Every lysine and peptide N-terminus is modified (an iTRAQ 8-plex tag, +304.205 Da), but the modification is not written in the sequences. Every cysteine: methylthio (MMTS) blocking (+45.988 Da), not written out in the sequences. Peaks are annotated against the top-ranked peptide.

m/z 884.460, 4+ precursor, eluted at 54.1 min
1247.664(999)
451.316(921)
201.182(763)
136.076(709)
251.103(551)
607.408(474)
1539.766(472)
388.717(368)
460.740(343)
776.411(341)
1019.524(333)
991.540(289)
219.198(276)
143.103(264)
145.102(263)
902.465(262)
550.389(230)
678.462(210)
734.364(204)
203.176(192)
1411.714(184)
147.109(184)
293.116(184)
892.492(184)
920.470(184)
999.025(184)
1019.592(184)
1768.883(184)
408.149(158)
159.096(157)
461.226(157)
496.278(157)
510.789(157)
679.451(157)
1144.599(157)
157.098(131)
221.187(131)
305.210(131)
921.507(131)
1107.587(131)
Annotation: 451.32 [y1+] | 550.39 [y2+] | 607.41 [y3+] | 1144.60 [y17++] | 776.41 [b4+] | 388.72 [b4++] | 920.47 [b6+] | 460.74 [b6++] | 1019.52 [b7+] | 1247.66 [b9+] | 1539.77 [b11+] | 902.47 [b6-H2O+] | 157.10 [GV internal] | 136.08 [imm. Y] | 305.21 [tag ion]
Proposed peptides:
* RAEDGSVIDYELIDQDARDLYDAGVK - fairly high
Mods: only the fixed ones
Chemical formula: C139[13C]14H244N40[15N]2O53
Calculated mass: 3533.8099 Da
Matched intensity: 52%
Cleavages seen: 8 of 25
Protein: Annexin A2 (ANXA2, P07355)
Position in protein: 179-204
Species: Homo sapiens
Neutral mass: 3533.811 Da

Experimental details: Material from Homo sapiens was analysed. The sample: strain: Calu-3; material: cells. Digestion was done with trypsin. The spectra were recorded on TripleTOF 5600.